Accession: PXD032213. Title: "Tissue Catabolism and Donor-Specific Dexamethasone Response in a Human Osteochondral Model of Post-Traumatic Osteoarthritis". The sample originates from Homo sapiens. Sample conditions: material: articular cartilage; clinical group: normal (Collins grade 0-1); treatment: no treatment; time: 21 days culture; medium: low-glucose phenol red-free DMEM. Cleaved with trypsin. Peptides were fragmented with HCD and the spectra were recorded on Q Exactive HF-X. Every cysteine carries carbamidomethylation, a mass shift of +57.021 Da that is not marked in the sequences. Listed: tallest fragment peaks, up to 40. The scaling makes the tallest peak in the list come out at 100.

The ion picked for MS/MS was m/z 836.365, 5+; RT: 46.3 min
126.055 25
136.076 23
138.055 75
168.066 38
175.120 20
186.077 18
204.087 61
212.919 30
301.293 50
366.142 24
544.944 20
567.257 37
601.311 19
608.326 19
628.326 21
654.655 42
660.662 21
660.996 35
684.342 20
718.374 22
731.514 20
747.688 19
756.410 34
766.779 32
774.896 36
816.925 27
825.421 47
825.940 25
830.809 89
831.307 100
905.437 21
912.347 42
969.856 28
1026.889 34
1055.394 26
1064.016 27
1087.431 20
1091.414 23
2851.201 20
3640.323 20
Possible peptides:
#1 RCPTLKPPQHGYLTCTSAGDNYGATCEYHCDGGYDR (0.90)
PTMs: only the fixed ones; Formula: C174H257N53O60S4; Calculated monoisotopic mass: 4176.7571 Da; Protein: Sushi repeat-containing protein SRPX2 (SRPX2, O60687); Position in protein: 263-298; Observed mass: 4176.789 Da
Peak labels:
126.055 25 ?
136.076 23 imm. Y
138.055 75 ?
168.066 38 ?
175.120 20 y1
186.077 18 ?
204.087 61 ?
212.919 30 ?
301.293 50 ?
366.142 24 ?
544.944 20 ?
567.257 37 y5
601.311 19 ?
608.326 19 b10^2
628.326 21 b5
654.655 42 ?
660.662 21 ?
660.996 35 ?
684.342 20 ?
718.374 22 b12^2
731.514 20 ?
747.688 19 b20^3
756.410 34 b6
766.779 32 y12^2
774.896 36 b13^2
816.925 27 b14-NH3^2
825.421 47 b14^2
825.940 25 ?
830.809 89 y14^2
831.307 100 y14^2 iso1
905.437 21 b15^2
912.347 42 y15^2
969.856 28 ?
1026.889 34 y17^2
1055.394 26 y18^2
1064.016 27 ?
1087.431 20 ?
1091.414 23 ?
2851.201 20 ?
3640.323 20 ?